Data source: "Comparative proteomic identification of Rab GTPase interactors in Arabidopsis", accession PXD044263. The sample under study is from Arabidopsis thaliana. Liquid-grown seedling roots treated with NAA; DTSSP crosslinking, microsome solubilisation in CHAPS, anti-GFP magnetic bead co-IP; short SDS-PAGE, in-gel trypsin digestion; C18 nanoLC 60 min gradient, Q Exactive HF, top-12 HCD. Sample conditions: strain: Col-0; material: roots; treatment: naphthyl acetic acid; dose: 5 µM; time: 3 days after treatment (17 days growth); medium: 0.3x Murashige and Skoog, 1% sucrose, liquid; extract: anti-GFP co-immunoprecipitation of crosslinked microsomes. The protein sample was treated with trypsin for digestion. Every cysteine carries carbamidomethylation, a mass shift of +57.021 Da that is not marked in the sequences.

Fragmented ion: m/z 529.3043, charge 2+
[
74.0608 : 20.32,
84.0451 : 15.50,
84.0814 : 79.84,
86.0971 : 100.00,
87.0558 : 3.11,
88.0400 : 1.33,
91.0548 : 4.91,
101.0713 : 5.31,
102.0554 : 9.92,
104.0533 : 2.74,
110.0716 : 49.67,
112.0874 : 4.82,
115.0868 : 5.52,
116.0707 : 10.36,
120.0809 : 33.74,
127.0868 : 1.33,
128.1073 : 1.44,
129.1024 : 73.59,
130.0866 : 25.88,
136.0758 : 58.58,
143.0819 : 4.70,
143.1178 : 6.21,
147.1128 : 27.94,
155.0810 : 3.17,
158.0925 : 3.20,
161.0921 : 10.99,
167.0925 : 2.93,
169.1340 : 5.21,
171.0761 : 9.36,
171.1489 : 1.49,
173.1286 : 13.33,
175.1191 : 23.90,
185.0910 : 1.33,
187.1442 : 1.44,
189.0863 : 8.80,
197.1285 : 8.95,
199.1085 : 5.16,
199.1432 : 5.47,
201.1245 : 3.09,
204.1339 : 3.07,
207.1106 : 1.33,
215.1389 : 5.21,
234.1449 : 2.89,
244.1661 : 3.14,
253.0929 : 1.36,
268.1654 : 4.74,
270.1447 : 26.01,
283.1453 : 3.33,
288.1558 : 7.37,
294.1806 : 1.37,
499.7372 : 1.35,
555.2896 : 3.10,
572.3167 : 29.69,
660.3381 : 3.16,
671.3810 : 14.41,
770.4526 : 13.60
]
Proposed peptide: STVVVPSNVR
Conf.: firm, 99%
Modifications: none
Monoisotopic mass: 1056.5928 Da
Backbone bonds with an ion: 5 of 9
Precursor neutral mass: 1056.594 Da
Stretches of unproven order: S1-T2, P6-V9
Labelled peaks: 74.06 immonium T, 87.06 immonium N, 112.09 immonium R-17, 158.09 y1-17, 161.09 a2, 171.08 b2-18, 175.12 y1, 189.09 b2, 270.14 b3-18, 288.16 b3, 555.29 y5-17, 572.32 y5, 671.38 y6, 770.45 y7